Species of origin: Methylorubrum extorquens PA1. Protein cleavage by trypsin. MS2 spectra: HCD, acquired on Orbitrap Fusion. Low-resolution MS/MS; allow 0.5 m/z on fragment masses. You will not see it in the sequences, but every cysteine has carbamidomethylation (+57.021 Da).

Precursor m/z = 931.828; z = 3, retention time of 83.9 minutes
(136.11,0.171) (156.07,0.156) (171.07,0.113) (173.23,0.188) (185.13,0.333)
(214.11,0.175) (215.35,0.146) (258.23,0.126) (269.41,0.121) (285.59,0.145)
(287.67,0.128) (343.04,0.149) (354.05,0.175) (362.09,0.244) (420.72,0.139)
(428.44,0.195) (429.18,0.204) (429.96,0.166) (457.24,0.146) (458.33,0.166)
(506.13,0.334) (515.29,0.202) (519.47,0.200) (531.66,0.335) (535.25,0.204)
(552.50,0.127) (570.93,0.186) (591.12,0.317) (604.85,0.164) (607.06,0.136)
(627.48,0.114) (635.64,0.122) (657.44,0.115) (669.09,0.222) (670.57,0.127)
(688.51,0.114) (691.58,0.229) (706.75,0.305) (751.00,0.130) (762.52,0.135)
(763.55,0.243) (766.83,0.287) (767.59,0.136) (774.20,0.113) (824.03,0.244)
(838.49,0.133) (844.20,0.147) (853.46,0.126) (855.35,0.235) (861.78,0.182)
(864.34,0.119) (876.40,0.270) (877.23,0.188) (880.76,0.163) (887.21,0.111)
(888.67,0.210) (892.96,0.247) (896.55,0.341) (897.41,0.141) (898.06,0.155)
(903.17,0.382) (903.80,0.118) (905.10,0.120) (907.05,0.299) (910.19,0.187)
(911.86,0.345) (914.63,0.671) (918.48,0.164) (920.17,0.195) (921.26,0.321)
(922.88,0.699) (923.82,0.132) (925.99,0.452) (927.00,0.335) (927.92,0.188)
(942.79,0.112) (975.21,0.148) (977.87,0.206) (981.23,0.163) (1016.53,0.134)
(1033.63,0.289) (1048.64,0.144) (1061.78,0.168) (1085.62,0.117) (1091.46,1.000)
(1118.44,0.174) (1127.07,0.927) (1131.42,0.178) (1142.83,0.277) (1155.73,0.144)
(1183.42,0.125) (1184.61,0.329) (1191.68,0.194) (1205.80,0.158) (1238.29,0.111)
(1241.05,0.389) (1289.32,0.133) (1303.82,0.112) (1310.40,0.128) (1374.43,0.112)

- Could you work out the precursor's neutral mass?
  By the relation M = (m/z − 1.00728) × 3, M is 2792.462 Da.

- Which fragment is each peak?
  458.33 y_4; 627.48 y_12^2+; 706.75 y_14^2+ +SA; 1033.63 y_20^2+; 1091.46 y_21^2+ +D; 1127.07 y_22^2+ +A; 1183.42 y_23^2+ +L; 1241.05 y_24^2+ +D; 185.13 b_2 +IA; 429.18 b_4 +ED; 896.55 b_18^2+; 1310.40 b_26^2+

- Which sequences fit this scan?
  IAEDLADTDVLLISAPPGRDGDTVLAR [99%]

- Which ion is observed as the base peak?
  m/z 1091.46 corresponds to y_21^2+, i.e. the last 21 residues (DTDVLLISAPPGRDGDTVLAR), charge 2+.

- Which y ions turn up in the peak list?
  y4, y12, y14, y20, y21, y22, y23 and y24.